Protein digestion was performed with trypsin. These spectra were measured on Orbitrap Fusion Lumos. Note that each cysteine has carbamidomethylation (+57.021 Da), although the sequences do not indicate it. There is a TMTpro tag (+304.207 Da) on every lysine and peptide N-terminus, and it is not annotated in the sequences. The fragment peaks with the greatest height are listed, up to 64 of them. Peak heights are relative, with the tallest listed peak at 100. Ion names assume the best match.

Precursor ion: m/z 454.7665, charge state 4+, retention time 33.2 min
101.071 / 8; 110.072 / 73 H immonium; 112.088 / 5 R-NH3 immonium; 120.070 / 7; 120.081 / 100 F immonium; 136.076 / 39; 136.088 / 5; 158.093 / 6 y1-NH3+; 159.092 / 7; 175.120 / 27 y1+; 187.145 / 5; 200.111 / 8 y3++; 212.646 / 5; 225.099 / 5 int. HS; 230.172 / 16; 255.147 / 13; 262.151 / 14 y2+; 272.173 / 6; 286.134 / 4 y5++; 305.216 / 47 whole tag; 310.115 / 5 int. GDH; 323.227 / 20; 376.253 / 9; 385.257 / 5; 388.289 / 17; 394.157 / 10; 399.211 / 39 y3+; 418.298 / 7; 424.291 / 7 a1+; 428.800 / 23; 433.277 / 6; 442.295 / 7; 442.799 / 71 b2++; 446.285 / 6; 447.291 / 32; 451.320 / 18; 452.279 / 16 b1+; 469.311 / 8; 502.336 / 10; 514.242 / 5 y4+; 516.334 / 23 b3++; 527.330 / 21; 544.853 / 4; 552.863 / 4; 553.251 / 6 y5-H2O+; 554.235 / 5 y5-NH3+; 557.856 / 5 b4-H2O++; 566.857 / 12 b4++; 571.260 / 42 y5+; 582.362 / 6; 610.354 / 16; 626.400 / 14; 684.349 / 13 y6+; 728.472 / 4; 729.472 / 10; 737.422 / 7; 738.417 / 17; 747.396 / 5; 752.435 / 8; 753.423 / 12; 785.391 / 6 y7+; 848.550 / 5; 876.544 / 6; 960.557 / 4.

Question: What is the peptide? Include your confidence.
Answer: FKFTIGDHSR (near certain)